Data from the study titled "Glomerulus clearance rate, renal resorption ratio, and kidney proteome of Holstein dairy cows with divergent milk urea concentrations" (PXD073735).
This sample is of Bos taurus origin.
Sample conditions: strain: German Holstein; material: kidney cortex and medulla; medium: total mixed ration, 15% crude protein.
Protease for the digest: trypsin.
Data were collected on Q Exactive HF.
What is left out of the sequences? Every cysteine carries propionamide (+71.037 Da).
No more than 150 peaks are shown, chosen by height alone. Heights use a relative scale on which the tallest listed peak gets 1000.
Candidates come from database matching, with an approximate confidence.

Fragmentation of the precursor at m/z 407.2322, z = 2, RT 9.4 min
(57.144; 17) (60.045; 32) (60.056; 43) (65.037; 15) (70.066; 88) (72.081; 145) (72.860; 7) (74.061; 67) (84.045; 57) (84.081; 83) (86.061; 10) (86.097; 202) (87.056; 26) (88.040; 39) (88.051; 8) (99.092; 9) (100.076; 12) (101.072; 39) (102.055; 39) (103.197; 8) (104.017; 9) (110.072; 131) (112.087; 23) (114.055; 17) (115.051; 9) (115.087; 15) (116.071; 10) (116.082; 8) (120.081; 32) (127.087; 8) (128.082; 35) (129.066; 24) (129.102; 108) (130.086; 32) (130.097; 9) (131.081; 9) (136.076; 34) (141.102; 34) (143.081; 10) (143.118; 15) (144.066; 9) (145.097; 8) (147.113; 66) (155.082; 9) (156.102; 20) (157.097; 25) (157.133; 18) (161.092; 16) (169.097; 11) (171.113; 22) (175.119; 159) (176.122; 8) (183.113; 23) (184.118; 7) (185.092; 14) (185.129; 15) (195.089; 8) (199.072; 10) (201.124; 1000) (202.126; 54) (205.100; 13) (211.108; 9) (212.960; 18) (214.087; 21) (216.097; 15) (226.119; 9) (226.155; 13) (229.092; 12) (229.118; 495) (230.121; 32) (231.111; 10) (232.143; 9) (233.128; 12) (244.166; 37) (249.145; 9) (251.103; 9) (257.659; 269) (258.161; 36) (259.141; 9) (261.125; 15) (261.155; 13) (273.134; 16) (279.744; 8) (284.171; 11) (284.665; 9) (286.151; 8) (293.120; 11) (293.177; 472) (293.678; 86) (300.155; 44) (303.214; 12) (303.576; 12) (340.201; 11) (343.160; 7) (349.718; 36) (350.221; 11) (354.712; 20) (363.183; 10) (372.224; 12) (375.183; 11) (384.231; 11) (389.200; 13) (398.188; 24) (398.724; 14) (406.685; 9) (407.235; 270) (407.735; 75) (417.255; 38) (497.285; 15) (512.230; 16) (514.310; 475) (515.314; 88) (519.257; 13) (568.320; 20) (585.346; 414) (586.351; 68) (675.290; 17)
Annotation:
175.119 → y1 +R
303.214 → y2 +K
417.255 → y3 +N
514.310 → y4 +P
257.659 → y4^2
585.346 → y5 +A
293.177 → y5^2
349.718 → y6^2 +I
229.118 → b2 +DI
300.155 → b3 +A
497.285 → y4-NH3
249.145 → y4-NH3^2
568.320 → y5-NH3
284.665 → y5-NH3^2
211.108 → b2-H2O
88.040 → a1
201.124 → a2
398.724 → p-NH3^2
407.235 → p^2
141.102 → int AP-CO
157.133 → int IA-CO
169.097 → int AP
185.129 → int IA
340.201 → int PNK
70.066 → P immonium
84.081 → K-NH3 immonium
86.097 → L/I immonium
87.056 → N immonium
112.087 → R-NH3 immonium
176.122 → y1 iso1
202.126 → a2 iso1
230.121 → b2 iso1
258.161 → y4^2 iso1
293.678 → y5^2 iso1
350.221 → y6^2 iso1
407.735 → p^2 iso1
515.314 → y4 iso1
586.351 → y5 iso1
Candidate peptides:
#1 DIAPNKR, 99%
Monoisotopic mass: 812.4505 Da; Precursor mass error: -0.7 ppm; Bond coverage: 6 of 6; Species: Bos taurus; Order not fixed by the main ion series: none